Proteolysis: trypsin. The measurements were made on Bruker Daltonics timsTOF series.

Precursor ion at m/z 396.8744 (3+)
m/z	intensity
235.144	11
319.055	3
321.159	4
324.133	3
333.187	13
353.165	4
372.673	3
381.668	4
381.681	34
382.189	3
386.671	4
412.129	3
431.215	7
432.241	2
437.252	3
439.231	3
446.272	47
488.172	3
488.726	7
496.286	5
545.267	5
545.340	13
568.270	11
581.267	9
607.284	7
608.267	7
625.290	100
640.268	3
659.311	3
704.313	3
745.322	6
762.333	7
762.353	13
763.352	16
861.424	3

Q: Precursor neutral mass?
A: First m/z − 1.00728, then × 3: 1187.601 Da.

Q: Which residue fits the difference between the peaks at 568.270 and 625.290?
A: The separation is 57.020, consistent with glycine (G) at residue mass 57.021.

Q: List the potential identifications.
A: VIDVHGETYR, 0.99

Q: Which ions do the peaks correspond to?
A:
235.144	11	unknown
319.055	3	unknown
321.159	4	y2-NH3
324.133	3	internal-HGE
333.187	13	unknown
353.165	4	unknown
372.673	3	y6-H2O 2+
381.668	4	unknown
381.681	34	y6 2+
382.189	3	unknown
386.671	4	unknown
412.129	3	unknown
431.215	7	y7 2+
432.241	2	unknown
437.252	3	unknown
439.231	3	y3
446.272	47	unknown
488.172	3	unknown
488.726	7	y8 2+
496.286	5	unknown
545.267	5	y9 2+
545.340	13	unknown
568.270	11	y4
581.267	9	unknown
607.284	7	y5-H2O
608.267	7	y5-NH3
625.290	100	y5
640.268	3	unknown
659.311	3	unknown
704.313	3	unknown
745.322	6	y6-NH3
762.333	7	unknown
762.353	13	y6
763.352	16	unknown
861.424	3	y7